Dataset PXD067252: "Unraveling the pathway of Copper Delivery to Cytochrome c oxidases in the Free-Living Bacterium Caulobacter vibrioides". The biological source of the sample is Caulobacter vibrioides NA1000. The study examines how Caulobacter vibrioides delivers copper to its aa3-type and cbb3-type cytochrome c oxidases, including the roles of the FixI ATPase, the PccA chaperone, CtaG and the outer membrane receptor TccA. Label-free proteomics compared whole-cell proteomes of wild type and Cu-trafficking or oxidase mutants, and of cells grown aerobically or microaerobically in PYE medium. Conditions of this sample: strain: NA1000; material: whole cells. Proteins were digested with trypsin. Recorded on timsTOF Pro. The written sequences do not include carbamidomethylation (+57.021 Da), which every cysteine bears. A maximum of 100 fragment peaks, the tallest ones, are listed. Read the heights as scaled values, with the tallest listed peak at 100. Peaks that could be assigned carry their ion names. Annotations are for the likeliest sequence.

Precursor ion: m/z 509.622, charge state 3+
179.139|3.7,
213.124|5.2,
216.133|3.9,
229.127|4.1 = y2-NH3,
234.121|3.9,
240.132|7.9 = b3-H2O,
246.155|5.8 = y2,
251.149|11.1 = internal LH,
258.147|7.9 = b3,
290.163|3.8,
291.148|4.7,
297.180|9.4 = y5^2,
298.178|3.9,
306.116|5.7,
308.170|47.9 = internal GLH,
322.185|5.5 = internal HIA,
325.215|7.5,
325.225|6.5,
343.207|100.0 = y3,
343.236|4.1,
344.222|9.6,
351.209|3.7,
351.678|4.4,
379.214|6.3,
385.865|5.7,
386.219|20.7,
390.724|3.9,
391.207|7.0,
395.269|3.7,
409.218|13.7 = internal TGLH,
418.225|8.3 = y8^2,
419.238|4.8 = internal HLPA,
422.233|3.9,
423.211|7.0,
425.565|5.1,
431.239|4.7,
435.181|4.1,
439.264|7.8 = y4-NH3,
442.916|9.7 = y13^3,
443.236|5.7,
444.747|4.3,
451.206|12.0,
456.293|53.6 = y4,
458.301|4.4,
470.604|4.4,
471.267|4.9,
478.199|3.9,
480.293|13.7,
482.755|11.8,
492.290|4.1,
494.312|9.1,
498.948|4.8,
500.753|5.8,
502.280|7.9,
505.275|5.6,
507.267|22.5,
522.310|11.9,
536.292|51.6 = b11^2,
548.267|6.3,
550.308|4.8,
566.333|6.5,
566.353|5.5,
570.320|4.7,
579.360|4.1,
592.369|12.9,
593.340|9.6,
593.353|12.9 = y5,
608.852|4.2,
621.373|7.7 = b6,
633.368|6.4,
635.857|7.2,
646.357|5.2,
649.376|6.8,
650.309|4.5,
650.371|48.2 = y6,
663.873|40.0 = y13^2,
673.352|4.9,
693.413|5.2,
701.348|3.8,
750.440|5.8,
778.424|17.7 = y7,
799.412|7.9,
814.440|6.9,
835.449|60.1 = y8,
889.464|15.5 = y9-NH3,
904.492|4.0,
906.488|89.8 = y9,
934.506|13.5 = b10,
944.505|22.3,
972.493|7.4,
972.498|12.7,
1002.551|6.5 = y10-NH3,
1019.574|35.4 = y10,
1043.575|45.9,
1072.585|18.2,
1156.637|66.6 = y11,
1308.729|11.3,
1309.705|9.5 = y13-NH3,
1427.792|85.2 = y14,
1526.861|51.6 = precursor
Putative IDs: {"VTGLHIAGQGHLPAR": 0.99}
Chemical formula: C67H111N23O18
Share of listed intensity explained: 63%
Bonds covered: 13 of 14
Stretches of unproven order: A14-R15